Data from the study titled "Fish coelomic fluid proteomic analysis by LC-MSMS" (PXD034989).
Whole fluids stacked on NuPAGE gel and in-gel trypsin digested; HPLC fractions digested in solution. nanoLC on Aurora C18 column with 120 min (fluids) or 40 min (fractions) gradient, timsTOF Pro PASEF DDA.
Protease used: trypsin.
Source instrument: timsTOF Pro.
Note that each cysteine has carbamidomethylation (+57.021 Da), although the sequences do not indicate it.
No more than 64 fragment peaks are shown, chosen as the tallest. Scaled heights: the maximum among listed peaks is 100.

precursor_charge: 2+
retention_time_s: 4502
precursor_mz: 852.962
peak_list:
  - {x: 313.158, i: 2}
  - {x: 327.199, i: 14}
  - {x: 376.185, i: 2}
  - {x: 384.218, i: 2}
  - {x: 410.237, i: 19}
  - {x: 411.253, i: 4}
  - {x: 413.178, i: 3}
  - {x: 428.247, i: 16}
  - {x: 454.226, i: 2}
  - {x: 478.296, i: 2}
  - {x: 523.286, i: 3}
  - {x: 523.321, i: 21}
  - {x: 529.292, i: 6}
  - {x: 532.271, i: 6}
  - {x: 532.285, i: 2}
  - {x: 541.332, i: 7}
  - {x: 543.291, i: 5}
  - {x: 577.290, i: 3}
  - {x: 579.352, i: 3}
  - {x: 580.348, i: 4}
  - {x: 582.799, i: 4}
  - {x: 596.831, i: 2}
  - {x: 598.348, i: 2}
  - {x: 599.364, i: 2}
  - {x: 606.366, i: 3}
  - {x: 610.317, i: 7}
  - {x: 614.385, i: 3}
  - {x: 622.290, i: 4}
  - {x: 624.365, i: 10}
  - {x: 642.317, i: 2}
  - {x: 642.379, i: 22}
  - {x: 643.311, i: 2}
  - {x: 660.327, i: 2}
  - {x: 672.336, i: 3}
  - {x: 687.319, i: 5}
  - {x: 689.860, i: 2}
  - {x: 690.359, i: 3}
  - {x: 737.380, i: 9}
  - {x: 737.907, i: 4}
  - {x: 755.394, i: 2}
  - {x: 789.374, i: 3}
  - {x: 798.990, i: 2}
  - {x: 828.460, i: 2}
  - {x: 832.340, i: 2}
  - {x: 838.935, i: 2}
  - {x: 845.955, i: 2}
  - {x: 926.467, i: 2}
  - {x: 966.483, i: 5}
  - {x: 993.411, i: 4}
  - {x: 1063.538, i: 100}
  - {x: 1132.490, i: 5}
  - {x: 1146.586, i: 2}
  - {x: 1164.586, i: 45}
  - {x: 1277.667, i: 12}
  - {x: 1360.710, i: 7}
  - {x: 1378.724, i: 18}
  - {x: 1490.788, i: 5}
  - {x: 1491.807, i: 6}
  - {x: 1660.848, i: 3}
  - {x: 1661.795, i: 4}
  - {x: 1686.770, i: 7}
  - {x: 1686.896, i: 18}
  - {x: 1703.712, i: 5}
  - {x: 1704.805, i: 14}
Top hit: NVITLTPDLQSFTQK
Conf.: 99%
Modifications: none
Theoretical neutral mass: 1703.9094 Da
Bond coverage: 8 of 14
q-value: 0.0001
Stretches of unproven order: N1-V2, D8-Q10, F12-K15
Peak assignments: b(3)+ 327.199 | b(4)-H2O+ 410.237 | b(4)+ 428.247 | internal PDLQ 454.226 | y(4)+ 523.286 | b(5)-H2O+ 523.321 | y(9)++ 532.271 | b(5)+ 541.332 | y(10)++ 582.799 | y(5)+ 610.317 | a(6)+ 614.385 | b(6)-H2O+ 624.365 | b(6)+ 642.379 | y(12)++ 689.860 | y(12)++ isotope 690.359 | y(8)+ 966.483 | y(9)+ 1063.538 | y(10)-H2O+ 1146.586 | y(10)+ 1164.586 | y(11)+ 1277.667 | y(12)-H2O+ 1360.710 | y(12)+ 1378.724 | y(13)+ 1491.807